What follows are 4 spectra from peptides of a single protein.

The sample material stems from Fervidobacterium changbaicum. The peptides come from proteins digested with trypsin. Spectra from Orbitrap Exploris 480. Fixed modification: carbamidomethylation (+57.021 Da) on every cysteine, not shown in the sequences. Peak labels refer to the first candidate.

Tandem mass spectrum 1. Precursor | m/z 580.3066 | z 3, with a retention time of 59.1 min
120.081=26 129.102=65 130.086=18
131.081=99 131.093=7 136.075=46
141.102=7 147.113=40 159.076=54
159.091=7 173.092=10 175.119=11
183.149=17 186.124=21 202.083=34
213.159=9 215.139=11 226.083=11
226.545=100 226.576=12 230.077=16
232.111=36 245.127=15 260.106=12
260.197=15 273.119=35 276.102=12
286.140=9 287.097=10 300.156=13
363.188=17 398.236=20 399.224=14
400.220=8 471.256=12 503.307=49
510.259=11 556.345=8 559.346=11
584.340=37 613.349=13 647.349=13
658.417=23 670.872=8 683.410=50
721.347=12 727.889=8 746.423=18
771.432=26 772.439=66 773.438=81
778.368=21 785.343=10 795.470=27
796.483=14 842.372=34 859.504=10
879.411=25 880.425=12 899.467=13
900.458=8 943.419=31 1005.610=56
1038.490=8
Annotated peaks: y1-H2O+ 129.102, b7+ 683.410, y1+ 147.113, b6+ 584.340, y8+ 842.372, y9+ 943.419, immonium F 120.081, y8-CH4SO+ 778.368, b2+ 186.124, y1-NH3+ 130.086, y3+ 363.188, internal-VDAI 399.224, internal-DAI 300.156, b5+ 471.256, internal-GM(ox)A 276.102, y7-CH4SO+ 721.347, y4+ 510.259, y7+ 785.343, y3-H2O++ 173.092, internal-VDA 286.140, b4+ 400.220, y10-H2O+ 1038.490, a6+ 556.345
Assignment: GKVDAIVLTGGM(ox)AFSEK
Confidence in the match: high

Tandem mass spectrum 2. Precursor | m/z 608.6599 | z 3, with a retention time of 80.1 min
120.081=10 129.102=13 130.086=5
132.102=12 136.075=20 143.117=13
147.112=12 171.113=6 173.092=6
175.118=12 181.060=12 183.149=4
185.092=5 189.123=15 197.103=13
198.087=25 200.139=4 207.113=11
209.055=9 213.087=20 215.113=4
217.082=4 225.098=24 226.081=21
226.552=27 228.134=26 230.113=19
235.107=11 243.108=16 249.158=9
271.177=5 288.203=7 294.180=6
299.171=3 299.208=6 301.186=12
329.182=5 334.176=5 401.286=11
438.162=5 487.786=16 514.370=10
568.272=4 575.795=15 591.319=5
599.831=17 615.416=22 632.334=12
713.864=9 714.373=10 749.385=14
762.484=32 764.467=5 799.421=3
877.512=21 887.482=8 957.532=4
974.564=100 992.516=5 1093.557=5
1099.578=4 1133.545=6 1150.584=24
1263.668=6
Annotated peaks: b3+ 228.134, y10+ 1150.584, immonium Y 136.075, y10++ 575.795, y13++ 749.385, y1-H2O+ 129.102, y1+ 147.112, y11++ 632.334, immonium F 120.081, y12++ 713.864, y11+ 1263.668, y10-NH3+ 1133.545, y2+ 294.180, y1-NH3+ 130.086, y8+ 992.516, internal-VAY 334.176, y9+ 1093.557, a3+ 200.139
Assignment: GGLVAYLGTNDLREAFK
Confidence in the match: high
Probably mixed in: QNPDFTLLIR, 2+, precursor 608.84. Ions: y1+ 175.118, b2+ 243.108, y2+ 288.203, y3+ 401.286, y4+ 514.370, y5+ 615.416, y6+ 762.484, y7+ 877.512, y8+ 974.564

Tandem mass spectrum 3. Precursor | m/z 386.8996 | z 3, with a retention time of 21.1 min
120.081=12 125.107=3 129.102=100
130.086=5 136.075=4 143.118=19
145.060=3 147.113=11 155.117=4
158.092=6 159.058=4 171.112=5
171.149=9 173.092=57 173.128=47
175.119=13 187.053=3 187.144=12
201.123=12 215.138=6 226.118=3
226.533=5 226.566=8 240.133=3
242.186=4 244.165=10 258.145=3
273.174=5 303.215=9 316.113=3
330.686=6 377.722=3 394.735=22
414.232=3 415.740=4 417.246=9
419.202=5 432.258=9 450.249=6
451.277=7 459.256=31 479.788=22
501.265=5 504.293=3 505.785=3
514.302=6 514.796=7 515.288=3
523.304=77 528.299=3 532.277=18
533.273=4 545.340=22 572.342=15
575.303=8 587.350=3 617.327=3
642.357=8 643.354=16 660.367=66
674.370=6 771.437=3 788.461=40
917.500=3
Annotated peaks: y1-H2O+ 129.102, y9++ 523.304, y5+ 660.367, a2+ 173.128, y6+ 788.461, y6++ 394.735, y4+ 545.340, y8++ 479.788, internal-GI-CO 143.118, b2+ 201.123, y1+ 147.113, y2+ 303.215, y3+ 432.258, y5-H2O+ 642.357, y7++ 451.277, y9-H2O++ 514.302, y5++ 330.686, y4++ 273.174, y1-NH3+ 130.086, internal-GI 171.112, internal-IK 242.186, y6-NH3+ 771.437, b3+ 258.145, b3-H2O+ 240.133, internal-GIKD 414.232, internal-SG 145.060
Assignment: LSGIKDIERK
Confidence in the match: high

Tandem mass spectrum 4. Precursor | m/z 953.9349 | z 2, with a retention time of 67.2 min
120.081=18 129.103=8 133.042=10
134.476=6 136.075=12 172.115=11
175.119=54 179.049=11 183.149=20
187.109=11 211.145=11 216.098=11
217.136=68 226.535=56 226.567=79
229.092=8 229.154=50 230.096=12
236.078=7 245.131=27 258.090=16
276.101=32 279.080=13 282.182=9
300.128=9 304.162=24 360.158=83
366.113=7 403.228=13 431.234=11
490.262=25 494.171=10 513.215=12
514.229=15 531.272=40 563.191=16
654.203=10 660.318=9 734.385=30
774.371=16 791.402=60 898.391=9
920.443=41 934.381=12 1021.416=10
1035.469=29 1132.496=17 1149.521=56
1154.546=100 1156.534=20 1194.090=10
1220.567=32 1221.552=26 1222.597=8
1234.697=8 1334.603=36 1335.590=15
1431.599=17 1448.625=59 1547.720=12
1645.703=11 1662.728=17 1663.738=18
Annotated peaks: b3+ 360.158, a2+ 217.136, y7+ 791.402, y13+ 1448.625, y10+ 1149.521, y1+ 175.119, y8+ 920.443, y12+ 1334.603, y11+ 1220.567, y6+ 734.385, y9+ 1035.469, b2+ 245.131, y4+ 490.262, y2+ 304.162, y15+ 13C 1663.738, immonium F 120.081, y13-NH3+ 1431.599, y10-NH3+ 1132.496, y15+ 1662.728, y14++ 774.371, y3+ 403.228, y14+ 1547.720, internal-SV 187.109, y15-NH3+ 1645.703, internal-NNA 300.128, internal-NN 229.092
Assignment: MIDVNNANDEGPFSVER
Confidence in the match: high

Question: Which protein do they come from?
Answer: Probable butyrate kinase (buk, A0ABX5QPS0).

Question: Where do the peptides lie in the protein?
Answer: LSGIKDIERK (142-151), MIDVNNANDEGPFSVER (198-214), GGLVAYLGTNDLREAFK (245-261), GKVDAIVLTGGMAFSEK (293-309).

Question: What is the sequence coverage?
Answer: The protein has 358 residues and they cover 61 of them (17%).